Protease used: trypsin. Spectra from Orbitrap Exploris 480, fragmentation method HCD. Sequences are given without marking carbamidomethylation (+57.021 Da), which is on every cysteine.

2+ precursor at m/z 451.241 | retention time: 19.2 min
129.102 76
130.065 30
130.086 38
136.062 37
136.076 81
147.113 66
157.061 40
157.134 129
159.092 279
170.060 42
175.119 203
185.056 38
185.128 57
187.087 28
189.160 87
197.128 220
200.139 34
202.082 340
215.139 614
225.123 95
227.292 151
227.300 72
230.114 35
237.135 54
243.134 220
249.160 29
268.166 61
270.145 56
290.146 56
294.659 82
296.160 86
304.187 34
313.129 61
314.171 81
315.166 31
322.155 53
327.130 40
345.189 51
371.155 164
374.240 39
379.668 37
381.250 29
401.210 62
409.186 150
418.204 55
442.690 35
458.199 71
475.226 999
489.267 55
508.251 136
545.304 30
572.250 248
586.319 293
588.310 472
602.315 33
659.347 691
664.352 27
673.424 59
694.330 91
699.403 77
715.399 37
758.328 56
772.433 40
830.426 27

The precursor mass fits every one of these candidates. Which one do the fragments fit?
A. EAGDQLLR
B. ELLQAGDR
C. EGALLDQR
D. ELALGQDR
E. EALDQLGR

(D)
Matched ions (b and y): 2 for A, 6 for B, 4 for C, 10 for D and 5 for E.

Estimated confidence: confident
Identified fragments:
175.119	y1
290.146	y2
418.204	y3
475.226	y4
588.310	y5
294.659	y5++
659.347	y6
772.433	y7
243.134	b2
314.171	b3
458.199	y4-NH3
225.123	b2-H2O
296.160	b3-H2O
215.139	a2
157.134	internal LA-CO
185.128	internal LA